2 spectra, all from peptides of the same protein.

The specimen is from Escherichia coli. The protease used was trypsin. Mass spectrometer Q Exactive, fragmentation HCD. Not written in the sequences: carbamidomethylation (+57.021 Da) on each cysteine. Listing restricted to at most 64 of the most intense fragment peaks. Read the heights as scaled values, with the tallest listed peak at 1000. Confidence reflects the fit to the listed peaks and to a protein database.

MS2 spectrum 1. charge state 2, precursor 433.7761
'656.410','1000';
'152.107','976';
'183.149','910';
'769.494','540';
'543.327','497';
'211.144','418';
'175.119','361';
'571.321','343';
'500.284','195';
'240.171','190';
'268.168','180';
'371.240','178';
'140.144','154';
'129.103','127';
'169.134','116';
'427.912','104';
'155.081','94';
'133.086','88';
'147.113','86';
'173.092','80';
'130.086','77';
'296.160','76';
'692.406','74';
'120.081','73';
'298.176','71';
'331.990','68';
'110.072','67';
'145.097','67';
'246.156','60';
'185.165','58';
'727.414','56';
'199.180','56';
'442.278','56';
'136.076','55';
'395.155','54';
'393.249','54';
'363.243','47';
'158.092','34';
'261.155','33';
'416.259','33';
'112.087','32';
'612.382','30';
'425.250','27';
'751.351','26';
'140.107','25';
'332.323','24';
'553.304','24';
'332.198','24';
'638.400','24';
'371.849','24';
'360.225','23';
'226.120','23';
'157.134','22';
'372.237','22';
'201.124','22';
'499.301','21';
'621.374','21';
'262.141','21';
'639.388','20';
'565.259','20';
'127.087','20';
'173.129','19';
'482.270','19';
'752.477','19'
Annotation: [(112.087, "imm. R-NH3"), (158.092, "y1-NH3"), (175.119, "y1"), (183.149, "a2"), (211.144, "b2"), (240.171, "int. K(cr)A-CO"), (246.156, "y2"), (268.168, "int. K(cr)A"), (298.176, "int. TK(cr)"), (425.250, "y3-NH3"), (442.278, "y3"), (543.327, "y4"), (638.400, "y5-H2O"), (639.388, "y5-NH3"), (656.410, "y5"), (769.494, "y6")]
Candidate peptides:
#1 PLITK(cr)AR - probable

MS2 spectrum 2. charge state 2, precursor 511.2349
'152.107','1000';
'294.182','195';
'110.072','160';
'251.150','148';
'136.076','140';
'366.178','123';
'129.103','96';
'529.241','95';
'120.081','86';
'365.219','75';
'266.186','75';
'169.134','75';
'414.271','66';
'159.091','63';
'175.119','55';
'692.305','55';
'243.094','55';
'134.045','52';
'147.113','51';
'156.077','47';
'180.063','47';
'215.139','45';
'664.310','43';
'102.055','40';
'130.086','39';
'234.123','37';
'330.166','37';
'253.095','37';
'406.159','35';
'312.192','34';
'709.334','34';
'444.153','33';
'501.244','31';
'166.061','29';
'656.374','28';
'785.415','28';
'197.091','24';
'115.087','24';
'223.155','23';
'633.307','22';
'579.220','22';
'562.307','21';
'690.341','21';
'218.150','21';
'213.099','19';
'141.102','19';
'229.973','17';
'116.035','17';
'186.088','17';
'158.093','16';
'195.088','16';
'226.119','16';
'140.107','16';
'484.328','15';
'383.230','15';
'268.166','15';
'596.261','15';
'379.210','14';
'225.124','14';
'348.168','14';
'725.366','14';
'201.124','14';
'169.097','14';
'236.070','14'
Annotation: [(110.072, "imm. H"), (116.035, "y1-H2O"), (134.045, "y1"), (136.076, "imm. Y"), (223.155, "a2"), (251.150, "b2"), (330.166, "y2"), (348.168, "b3-H2O"), (366.178, "b3"), (501.244, "a4"), (529.241, "b4"), (579.220, "int. HDYY"), (664.310, "a5"), (692.305, "b5")]
Candidate peptides:
#1 LHDYYK(cr)D - probable

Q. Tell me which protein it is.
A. Large ribosomal subunit protein uL5 (rplE, P62401).

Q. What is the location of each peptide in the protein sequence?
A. LHDYYKD (4-10), PLITKAR (65-71).

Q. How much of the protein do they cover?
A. Together they cover 14 out of 179 residues (8%).